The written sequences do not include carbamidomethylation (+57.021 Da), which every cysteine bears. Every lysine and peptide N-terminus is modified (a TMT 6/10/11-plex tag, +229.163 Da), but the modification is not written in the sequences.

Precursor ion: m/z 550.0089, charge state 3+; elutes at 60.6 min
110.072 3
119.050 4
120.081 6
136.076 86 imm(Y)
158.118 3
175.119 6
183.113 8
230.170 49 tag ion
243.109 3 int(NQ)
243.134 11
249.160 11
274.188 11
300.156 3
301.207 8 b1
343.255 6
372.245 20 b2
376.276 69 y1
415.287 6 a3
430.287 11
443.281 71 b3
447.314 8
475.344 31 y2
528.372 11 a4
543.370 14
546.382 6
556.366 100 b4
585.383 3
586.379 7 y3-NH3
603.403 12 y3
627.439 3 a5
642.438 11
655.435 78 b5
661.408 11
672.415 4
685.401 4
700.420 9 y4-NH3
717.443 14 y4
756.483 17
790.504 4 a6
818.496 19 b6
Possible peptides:
* AAALVYLNQVK | 0.99
Elemental formula: C71[13C]8H132N16[15N]2O19
Calculated mass: 1647.0125 Da
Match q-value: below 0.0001
Protein: Apolipoprotein A-Ia (apoa1a, O42363)
Species: Danio rerio

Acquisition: The biological source of the sample is Danio rerio. Experimental condition: material: testis; time: 21 days exposure. Enzyme used for proteolysis: trypsin. Data acquired on Q Exactive.